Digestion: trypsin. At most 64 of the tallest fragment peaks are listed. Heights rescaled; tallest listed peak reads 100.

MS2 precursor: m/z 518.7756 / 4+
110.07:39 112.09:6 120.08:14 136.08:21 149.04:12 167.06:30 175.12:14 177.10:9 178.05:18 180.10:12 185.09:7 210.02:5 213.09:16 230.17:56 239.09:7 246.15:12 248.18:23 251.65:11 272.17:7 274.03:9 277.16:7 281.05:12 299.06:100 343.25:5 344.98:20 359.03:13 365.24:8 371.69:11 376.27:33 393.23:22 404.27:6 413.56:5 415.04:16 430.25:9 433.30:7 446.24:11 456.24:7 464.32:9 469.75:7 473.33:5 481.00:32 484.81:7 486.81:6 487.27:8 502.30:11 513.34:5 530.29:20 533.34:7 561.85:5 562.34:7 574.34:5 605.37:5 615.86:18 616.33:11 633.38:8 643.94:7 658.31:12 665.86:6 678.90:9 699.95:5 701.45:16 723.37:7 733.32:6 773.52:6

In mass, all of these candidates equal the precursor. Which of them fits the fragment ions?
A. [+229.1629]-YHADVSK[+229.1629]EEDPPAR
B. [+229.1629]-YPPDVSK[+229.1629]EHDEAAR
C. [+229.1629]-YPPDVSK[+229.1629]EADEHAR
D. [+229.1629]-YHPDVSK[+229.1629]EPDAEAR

D, [+229.1629]-YHPDVSK[+229.1629]EPDAEAR. Totals of matched b and y ions: 4 for A, 4 for B, 3 for C and 10 for D.

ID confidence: very high, 99%
Explained peaks:
110.07 imm(H)
112.09 imm(R-NH3)
136.08 imm(Y)
175.12 y1
230.17 cleaved tag
246.15 y2
365.24 a1
371.69 b4^2
393.23 b1
446.24 y4
502.30 a2
530.29 b2
574.34 internal SK[+229.1629]E
616.33 y9^2
658.31 y6
665.86 y10^2
723.37 y11^2